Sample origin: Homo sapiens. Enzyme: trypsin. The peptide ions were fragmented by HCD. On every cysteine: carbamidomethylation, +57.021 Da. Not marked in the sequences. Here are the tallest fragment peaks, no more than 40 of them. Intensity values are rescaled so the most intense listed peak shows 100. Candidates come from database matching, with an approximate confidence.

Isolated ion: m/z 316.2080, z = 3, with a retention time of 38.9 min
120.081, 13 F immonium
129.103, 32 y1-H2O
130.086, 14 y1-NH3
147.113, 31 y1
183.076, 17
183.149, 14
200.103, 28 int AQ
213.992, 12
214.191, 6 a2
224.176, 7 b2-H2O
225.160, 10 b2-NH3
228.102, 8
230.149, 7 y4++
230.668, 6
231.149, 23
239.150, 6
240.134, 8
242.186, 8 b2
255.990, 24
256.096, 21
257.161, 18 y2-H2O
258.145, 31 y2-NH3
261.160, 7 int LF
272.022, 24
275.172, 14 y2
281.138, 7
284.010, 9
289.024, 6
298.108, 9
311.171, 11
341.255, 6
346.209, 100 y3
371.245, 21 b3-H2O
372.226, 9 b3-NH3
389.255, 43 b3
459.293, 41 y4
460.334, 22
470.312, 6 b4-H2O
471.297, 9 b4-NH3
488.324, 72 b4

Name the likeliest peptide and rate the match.
1) KLFVIAQK (secure)

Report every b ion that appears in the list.
b2, b3 and b4.

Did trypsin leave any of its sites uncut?
1, C-terminal to K1.

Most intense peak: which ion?
You are looking at y3 at m/z 346.209, which corresponds to the last 3 residues (AQK), charge 1+.